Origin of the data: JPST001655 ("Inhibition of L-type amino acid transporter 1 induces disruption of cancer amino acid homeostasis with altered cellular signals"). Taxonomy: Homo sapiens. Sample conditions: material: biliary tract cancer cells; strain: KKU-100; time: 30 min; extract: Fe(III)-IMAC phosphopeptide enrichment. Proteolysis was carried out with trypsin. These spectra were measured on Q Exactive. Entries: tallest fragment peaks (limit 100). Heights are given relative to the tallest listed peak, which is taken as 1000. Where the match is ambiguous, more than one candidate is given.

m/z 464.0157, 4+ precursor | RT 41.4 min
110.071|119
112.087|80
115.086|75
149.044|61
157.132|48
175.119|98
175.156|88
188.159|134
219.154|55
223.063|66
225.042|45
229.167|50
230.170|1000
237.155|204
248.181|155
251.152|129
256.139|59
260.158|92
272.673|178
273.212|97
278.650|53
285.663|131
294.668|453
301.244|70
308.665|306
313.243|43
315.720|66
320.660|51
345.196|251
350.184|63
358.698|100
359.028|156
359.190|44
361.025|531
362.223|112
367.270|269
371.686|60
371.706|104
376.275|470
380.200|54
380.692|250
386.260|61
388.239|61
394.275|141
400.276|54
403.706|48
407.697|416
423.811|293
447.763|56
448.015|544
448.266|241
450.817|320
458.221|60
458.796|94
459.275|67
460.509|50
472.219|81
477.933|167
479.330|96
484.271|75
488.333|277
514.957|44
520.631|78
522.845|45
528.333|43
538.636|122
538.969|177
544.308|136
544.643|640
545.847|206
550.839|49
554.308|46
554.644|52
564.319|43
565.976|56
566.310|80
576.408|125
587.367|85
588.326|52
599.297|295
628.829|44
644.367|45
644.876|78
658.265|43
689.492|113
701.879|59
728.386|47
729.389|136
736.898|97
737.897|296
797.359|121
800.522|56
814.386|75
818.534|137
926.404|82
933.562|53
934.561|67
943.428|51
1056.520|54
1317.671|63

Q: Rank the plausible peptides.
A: (+229.16)-DRDM(+15.99)DELK(+229.16)K(+229.16)
Certainty: firm

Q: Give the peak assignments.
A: {"376.275": "y1 +K(+229.16)", "367.270": "y2²⁺ +K(+229.16)", "423.811": "y3²⁺ +L", "488.333": "y4²⁺ +E", "545.847": "y5²⁺ +D", "345.196": "b1 +(+229.16)-D", "251.152": "b2²⁺ +R", "308.665": "b3²⁺ +D", "479.330": "y4-H2O²⁺", "484.271": "b2-NH3", "599.297": "b3-NH3", "814.386": "b5-CH4SO", "943.428": "b6-CH4SO", "1056.520": "b7-CH4SO", "588.326": "a3", "448.015": "prec-CH4SO⁴⁺", "112.087": "immonium R-NH3", "230.170": "intact tag", "448.266": "prec-CH4SO⁴⁺ 13C"}

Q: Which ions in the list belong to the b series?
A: b1, b2 and b3.

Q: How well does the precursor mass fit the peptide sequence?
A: Expected m/z 464.0156; deviation +0.2 ppm.

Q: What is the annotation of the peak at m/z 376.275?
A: Assignment for m/z 376.275: y1, i.e. the last residue (K), charge 1+.

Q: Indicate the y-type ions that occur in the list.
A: y1, y2, y3, y4 and y5.